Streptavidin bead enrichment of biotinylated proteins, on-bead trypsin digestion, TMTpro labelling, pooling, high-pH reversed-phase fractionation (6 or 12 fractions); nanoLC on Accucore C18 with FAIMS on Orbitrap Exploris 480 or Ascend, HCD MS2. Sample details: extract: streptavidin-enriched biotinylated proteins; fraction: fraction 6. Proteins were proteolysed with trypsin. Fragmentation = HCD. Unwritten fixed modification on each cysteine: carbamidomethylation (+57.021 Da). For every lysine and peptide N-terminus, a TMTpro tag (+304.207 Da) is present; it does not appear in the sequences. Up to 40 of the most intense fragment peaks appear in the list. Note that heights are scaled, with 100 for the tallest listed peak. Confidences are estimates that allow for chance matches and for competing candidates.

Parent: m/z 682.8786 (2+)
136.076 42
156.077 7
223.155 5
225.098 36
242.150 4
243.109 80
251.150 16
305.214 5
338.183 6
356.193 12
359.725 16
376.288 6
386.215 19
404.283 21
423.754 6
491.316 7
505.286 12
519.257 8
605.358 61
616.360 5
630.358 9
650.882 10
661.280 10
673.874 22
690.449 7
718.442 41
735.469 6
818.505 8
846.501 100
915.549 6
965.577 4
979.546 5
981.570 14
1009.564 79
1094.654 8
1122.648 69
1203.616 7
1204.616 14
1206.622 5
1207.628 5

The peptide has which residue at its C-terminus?
Serine (S)

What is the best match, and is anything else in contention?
{"VSNLQYLHS": "confident, 99%"}

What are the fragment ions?
immonium Y	136.076
internal LH-CO	223.155
y2-H2O	225.098
internal LQ	242.150
y2	243.109
internal LH	251.150
cleaved tag	305.214
y3-H2O	338.183
y3	356.193
a1	376.288
b1	404.283
b2	491.316
y4	519.257
b3	605.358
b8(2+)	630.358
p-H2O(2+)	673.874
a4	690.449
b4	718.442
a5	818.505
b5	846.501
a6	981.570
b6	1009.564
a7	1094.654
b7	1122.648

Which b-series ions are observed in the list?
b1, b2, b3, b4, b5, b6, b7 and b8.

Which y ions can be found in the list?
y2, y3 and y4.

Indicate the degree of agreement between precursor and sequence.
Expected m/z 682.8783; deviation +0.4 ppm.

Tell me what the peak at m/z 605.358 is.
m/z 605.358 is b3: the first 3 residues (VSN), charge 1+.